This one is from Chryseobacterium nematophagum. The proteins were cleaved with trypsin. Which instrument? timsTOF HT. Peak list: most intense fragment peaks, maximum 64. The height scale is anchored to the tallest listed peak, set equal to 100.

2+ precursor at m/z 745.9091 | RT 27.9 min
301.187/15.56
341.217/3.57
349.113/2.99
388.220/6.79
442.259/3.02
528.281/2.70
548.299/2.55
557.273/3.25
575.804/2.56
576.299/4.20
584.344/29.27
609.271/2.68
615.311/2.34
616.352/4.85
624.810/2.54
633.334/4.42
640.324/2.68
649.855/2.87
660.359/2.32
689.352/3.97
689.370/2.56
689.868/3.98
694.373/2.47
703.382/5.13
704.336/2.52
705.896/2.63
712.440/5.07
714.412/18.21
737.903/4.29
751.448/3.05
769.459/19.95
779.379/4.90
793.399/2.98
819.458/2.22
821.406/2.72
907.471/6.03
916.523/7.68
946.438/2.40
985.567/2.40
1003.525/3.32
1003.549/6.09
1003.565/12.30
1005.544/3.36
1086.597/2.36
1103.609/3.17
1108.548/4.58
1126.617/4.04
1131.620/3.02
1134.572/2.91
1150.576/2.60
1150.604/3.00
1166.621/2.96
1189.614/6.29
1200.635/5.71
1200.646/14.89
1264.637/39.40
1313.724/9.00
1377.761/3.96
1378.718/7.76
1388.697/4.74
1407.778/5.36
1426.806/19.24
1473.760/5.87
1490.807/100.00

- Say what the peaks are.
  1490.807 [precursor+] | 1264.637 [y12+] | 584.344 [y6+] | 769.459 [y8+] | 301.187 [y3+] | 1200.646 [y12-CH4SO+] | 1003.565 [y10+] | 1313.724 [y13-CH4SO+] | 916.523 [y9+] | 388.220 [y4+] | 907.471 [b8+] | 712.440 [y7+] | 779.379 [b7+] | 689.868 [y13++ iso1] | 341.217 [b3+] | 557.273 [b5-H2O+] | 1103.609 [b10+] | 751.448 [y8-H2O+] | 1150.604 [y11+] | 575.804 [y11++] | 689.370 [y13++] | 704.336 [b6-H2O+] | 1086.597 [y11-CH4SO+]

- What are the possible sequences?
  ILNM(ox)SFGKPVSPGK
Confidence: 99%